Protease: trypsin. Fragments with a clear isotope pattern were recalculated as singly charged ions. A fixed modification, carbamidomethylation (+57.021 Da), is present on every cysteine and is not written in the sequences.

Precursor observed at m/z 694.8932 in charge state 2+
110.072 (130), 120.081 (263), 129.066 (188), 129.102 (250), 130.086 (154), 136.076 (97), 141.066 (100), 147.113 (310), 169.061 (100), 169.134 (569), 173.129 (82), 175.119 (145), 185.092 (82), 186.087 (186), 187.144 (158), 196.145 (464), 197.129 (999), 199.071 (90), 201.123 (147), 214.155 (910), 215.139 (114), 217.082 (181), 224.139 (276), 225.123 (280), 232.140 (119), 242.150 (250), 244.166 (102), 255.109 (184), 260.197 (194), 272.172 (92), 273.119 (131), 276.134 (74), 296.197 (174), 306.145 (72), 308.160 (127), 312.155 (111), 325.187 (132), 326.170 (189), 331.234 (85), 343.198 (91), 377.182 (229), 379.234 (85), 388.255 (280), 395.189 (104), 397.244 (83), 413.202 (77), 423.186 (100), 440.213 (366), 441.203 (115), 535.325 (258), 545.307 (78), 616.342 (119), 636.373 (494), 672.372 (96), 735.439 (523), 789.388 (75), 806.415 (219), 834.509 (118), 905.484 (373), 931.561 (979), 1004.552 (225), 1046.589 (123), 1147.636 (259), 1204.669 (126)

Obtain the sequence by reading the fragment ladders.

Precursor record: m/z 694.8932 | charge 2+ | neutral mass 1387.772 Da.

y ladder from the C-terminus, baseline water + proton = 19.018:
y1 147.113: +128.095 = K
y2 260.197: +113.084 = L/I
y3 331.234: +71.037 = A
y4 388.255: +57.021 = G
y5 535.325: +147.070 = F
y6 636.373: +101.048 = T
y7 735.439: +99.066 = V
y8 834.509: +99.070 = V
y9 931.561: +97.052 = P
y10 1046.589: +115.028 = D
y11 1147.636: +101.047 = T
Remaining mass between the last y ion and MH+: 241.14 = a gap, perhaps L/I + Q

b series, read from the N-terminus, beginning at a proton (1.007):
b2 242.150: +241.143 = a gap, perhaps L/I + Q
b3 343.198: +101.048 = T

Putting the steps together: [241.143]TDPVVTFGALK. This is not a full sequence. L is written for L/I.

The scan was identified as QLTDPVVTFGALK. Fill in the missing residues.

The gap of 241.143 is QL, calculated 241.143.
Whole peptide: calculated 1387.771 Da, measured 1387.772.

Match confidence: 0.99
Fragment annotation: [(147.11, "y(1)"), (260.20, "y(2)"), (331.23, "y(3)"), (388.26, "y(4)"), (535.33, "y(5)"), (636.37, "y(6)"), (735.44, "y(7)"), (834.51, "y(8)"), (931.56, "y(9)"), (1046.59, "y(10)"), (1147.64, "y(11)"), (242.15, "b(2)"), (343.20, "b(3)"), (129.10, "y(1)-18"), (130.09, "y(1)-17"), (224.14, "b(2)-18"), (225.12, "b(2)-17"), (325.19, "b(3)-18"), (326.17, "b(3)-17"), (440.21, "b(4)-18"), (214.16, "a(2)"), (129.07, "int(GA)"), (169.13, "int(PV-28)"), (173.13, "int(VT-28)"), (187.14, "int(LT-28)"), (197.13, "int(PV)"), (199.07, "int(TD-18)"), (201.12, "int(VT)"), (215.14, "int(LT)"), (217.08, "int(TD)"), (276.13, "int(FGA)"), (296.20, "int(PVV)"), (306.15, "int(TFG)"), (312.16, "int(DPV)"), (377.18, "int(TFGA)"), (397.24, "int(PVVT)"), (413.20, "int(TDPV)"), (120.08, "F immonium")]